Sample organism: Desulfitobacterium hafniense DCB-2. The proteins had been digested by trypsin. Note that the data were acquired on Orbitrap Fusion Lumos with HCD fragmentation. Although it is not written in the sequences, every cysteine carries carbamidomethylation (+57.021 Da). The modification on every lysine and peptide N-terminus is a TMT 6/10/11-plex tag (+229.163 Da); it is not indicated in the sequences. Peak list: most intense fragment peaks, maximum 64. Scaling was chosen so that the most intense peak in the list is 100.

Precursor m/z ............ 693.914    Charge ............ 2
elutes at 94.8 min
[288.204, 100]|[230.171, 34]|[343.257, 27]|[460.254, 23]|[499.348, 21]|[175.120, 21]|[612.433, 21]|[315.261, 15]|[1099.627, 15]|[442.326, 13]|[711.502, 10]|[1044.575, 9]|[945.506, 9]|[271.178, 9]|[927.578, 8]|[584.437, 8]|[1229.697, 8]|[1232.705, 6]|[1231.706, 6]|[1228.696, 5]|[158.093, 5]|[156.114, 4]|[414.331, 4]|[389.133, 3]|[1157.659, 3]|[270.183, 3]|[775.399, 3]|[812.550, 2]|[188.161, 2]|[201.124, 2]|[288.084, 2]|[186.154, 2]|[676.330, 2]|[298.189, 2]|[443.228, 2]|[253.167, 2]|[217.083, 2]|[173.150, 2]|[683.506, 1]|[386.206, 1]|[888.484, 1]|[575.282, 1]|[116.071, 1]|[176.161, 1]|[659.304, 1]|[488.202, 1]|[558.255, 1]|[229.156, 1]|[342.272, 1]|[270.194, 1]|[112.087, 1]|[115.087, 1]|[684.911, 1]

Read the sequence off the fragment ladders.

Converting the precursor at m/z 693.914 (2+) to neutral mass gives 1385.813 Da.

In the y series, reading runs from the C-terminus and begins at water plus a proton (19.018):
y1 175.120: +156.102 = R
y2 288.204: +113.084 = L/I
y4 460.254: +172.050 = possibly D + G (order not shown)
y5 575.282: +115.028 = D
y6 676.330: +101.048 = T
y7 775.399: +99.069 = V
y8 888.484: +113.085 = L/I
y9 945.506: +57.022 = G
y10 1044.575: +99.069 = V
From the last y ion to the whole peptide (MH+): 342.25 = L/I with the terminal +229.16

The b-ion series, read from the N-terminus, with a start of 1.007 (one proton):
b1 343.257: +342.250 = L/I with the terminal +229.16
b2 442.326: +99.069 = V
b3 499.348: +57.022 = G
b4 612.433: +113.085 = L/I
b5 711.502: +99.069 = V
b6 812.550: +101.048 = T
b7 927.578: +115.028 = D
b9 1099.627: +172.049 = possibly D + G (order not shown)
From the last b ion to the whole peptide (MH+, less water): 269.18 = possibly L/I + R (order not shown)

From these steps alone: LVGLVTD<gap 172.049>LR. Any L could be I.

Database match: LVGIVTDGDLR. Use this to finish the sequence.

172.049 = GD (calculated 172.048)
Calculated mass 1385.808 Da; observed 1385.813 Da.

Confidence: 0.99
Interpreted peaks: R-NH3 immonium = 112.09; y1-NH3 = 158.09; y1 = 175.12; int. VT = 201.12; int. TD = 217.08; whole tag = 230.17; int. VGI = 270.18; y2-H2O = 270.19; y2-NH3 = 271.18; int. DGD = 288.08; y2 = 288.20; a1 = 315.26; b1 = 343.26; y3-NH3 = 386.21; int. TDGD = 389.13; a2 = 414.33; b2 = 442.33; y4-NH3 = 443.23; y4 = 460.25; b3 = 499.35; y5-NH3 = 558.26; y5 = 575.28; a4 = 584.44; b4 = 612.43; y6-NH3 = 659.30; y6 = 676.33; a5 = 683.51; p-H2O^2+ = 684.91; b5 = 711.50; y7 = 775.40; b6 = 812.55; y8 = 888.48; b7 = 927.58; y9 = 945.51; y10 = 1044.58; b9 = 1099.63